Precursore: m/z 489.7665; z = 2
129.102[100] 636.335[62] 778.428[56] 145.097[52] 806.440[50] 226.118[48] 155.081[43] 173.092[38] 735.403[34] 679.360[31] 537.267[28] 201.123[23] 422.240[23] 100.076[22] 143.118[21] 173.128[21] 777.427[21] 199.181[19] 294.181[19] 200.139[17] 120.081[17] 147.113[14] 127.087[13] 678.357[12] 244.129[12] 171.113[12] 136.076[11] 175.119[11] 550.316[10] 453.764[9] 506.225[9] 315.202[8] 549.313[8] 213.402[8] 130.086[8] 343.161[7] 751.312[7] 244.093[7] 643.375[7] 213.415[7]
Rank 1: KDVENVFK
Posterior probability: 0.95
Calculated monoisotopic mass: 977.5182 Da
Explained intensity: 36%
Taxon: Mus musculus
Neutral mass: 977.518 Da
Order taken from the database: K1-D2, E4-V6
Fragment assignments: 147.113 -> y(1), 294.181 -> y(2), 636.335 -> y(5), 735.403 -> y(6), 244.129 -> b(2), 129.102 -> y(1)-H2O, 130.086 -> y(1)-NH3, 226.118 -> b(2)-H2O, 315.202 -> a(3), 343.161 -> VEN internal, 120.081 -> imm. F

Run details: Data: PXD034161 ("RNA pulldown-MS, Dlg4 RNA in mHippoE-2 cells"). Sample species: Mus musculus. The study seeks RNA-binding proteins that prefer m6A-modified RNA, using a biotinylated RNA bait from a known m6A site in the Dlg4 (PSD-95) mRNA 3'-UTR. Lysates of a mouse hippocampal cell line were pulled down with m6A-RNA, unmodified A-RNA or no RNA, and the eluates were compared by proteomics. The sample: strain: mHippoE-2; material: hippocampal cell line lysate; extract: RNA pulldown, streptavidin-agarose, biotin elution. The enzyme used for digestion was trypsin. The spectra were recorded on Q Exactive HF.